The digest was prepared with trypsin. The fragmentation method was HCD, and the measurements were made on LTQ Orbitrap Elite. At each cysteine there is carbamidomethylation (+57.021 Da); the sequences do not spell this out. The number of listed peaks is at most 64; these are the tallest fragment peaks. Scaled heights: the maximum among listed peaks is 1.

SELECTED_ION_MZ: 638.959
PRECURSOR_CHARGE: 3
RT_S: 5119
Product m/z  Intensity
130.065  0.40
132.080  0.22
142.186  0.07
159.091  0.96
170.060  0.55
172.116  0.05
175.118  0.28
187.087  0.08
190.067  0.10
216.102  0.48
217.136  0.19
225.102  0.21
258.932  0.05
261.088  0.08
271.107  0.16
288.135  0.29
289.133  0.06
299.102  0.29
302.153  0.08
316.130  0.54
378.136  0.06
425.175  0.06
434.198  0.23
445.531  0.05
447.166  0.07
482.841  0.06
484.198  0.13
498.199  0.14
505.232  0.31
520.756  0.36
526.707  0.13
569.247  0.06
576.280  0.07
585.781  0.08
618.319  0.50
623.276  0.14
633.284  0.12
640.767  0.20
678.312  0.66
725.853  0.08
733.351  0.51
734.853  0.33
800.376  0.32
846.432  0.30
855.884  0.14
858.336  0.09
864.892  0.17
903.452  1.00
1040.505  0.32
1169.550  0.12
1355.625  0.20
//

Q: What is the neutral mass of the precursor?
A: Multiplying (m/z − 1.00728) by 3 gives a neutral mass of 1913.855 Da.

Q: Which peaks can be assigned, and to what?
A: y1 = 175.12 | y4 = 434.20 | y5 = 505.23 | y6 = 618.32 | y7 = 733.35 | y8 = 846.43 | y9 = 903.45 | y10 = 1040.51 | y10++ = 520.76 | y11 = 1169.55 | y13 = 1355.63 | y13++ = 678.31 | y14++ = 734.85 | y15++ = 800.38 | y16++ = 864.89 | b2 = 316.13 | b3 = 447.17 | y11-H2O++ = 576.28 | y14-H2O++ = 725.85 | y16-H2O++ = 855.88 | a2 = 288.14 | parent-NH3+++ = 633.28 | int. EM = 261.09 | int. MIG = 302.15 | immonium W = 159.09

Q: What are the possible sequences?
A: WEMIGEEHGIDLAGSDR
Est. probability: 99%
Competing matches: none

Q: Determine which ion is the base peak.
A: m/z 903.452 is labelled y9, which refers to the last 9 residues (GIDLAGSDR), charge 1+.

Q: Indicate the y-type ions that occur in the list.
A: y1, y4, y5, y6, y7, y8, y9, y10, y11, y13, y14, y15 and y16.

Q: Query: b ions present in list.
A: b2 and b3.